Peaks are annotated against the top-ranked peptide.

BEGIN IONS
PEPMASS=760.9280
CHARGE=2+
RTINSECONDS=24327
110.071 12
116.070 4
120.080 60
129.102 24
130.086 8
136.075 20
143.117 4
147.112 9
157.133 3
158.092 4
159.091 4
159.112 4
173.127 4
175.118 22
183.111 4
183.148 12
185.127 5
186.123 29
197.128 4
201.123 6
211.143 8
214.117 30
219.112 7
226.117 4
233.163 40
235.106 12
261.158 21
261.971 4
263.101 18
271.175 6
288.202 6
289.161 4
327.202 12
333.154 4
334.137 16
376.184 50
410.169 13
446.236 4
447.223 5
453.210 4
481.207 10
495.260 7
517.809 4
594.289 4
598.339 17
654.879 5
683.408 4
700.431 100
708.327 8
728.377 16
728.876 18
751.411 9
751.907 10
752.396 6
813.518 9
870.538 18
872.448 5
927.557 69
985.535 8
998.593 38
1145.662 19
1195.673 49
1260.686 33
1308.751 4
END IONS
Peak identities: y(1) +R (175.118) | y(2) +L (288.202) | y(6) (700.431) | y(7) +I (813.518) | y(8) +G (870.538) | y(9) +G (927.557) | y(10) +A (998.593) | y(11) +F (1145.662) | y(12) +D (1260.686) | b(2) +IF (261.158) | b(3) +D (376.184) | b(5) +FA (594.289) | b(7) +GG (708.327) | y(1)-NH3 (158.092) | y(2)-NH3 (271.175) | y(6)-NH3 (683.408) | a(2) (233.163) | int IP-CO (183.148) | int IP (211.143) | int FA (219.112) | int FD-CO (235.106) | int FD (263.101) | int FAGG (333.154) | int DFA (334.137) | int FDF (410.169) | int FDFA (481.207) | F immonium (120.080)
Rank 1: IFDFAGGIPTTLLR
ID confidence: 0.99
Also possible: none close
Mods: none | Molecular formula: C72H113N17O19 | Error: +1.0 ppm | Explained intensity: 62% | Bonds covered: 9 of 13 | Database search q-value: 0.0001 | Protein: Trehalase (TRIADDRAFT_64009, B3RZE8) | Location: 440-453 | Precursor neutral mass: 1519.841 Da | Order not fixed by the main ion series: I1-F2, P9-L12

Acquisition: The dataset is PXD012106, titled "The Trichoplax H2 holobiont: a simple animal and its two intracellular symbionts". Source organism: Trichoplax sp. H2. Sample details: material: whole animals. The digest was prepared with trypsin. MS instrument: Q Exactive | fragmentation: HCD.